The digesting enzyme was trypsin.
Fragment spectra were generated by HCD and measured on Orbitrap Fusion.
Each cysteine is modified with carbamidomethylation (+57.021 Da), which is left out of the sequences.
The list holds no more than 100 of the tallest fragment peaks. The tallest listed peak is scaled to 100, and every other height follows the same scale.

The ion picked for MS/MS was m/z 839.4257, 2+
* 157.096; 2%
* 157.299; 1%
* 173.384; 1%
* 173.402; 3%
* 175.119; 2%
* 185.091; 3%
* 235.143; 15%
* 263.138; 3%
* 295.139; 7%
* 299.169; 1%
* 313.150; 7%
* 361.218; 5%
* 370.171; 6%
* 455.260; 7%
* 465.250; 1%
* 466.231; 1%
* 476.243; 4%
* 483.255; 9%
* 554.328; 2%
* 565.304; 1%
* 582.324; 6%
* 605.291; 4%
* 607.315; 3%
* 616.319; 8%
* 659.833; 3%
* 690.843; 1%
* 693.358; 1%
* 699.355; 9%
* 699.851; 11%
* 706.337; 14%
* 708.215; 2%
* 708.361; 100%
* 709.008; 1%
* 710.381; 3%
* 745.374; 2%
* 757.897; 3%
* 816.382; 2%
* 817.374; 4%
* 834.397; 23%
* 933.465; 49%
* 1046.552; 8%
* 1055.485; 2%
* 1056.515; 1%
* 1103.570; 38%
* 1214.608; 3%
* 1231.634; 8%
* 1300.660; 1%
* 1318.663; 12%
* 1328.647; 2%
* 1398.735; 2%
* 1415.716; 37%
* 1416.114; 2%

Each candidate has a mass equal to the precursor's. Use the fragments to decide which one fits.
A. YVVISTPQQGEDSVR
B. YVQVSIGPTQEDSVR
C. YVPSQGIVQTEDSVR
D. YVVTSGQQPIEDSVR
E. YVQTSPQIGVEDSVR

Option C. Matches (b and y ions) = 8 for A, 10 for B, 17 for C, 9 for D and 8 for E.

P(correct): 0.99
Peaks accounted for: y13++ (708.361), y8 (933.465), y10 (1103.570), y13 (1415.716), y7 (834.397), a2 (235.143), y6 (706.337), y12 (1318.663), y13-NH3++ (699.851), int(PSQGI) (483.255), y13-H2O++ (699.355), y11 (1231.634), y9 (1046.552), y11++ (616.319), int(PSQ-H2O) (295.139), int(PSQ) (313.150), int(PSQG) (370.171), int(PSQGIV) (582.324), y3 (361.218), y5 (605.291), y7-NH3 (817.374), y4 (476.243), y11-NH3 (1214.608), y11-H2O++ (607.315), b2 (263.138), y14++ (757.897), y12++ (659.833), int(PS) (185.091), y7-H2O (816.382), y1 (175.119), int(PS-CO) (157.096), y12-H2O (1300.660)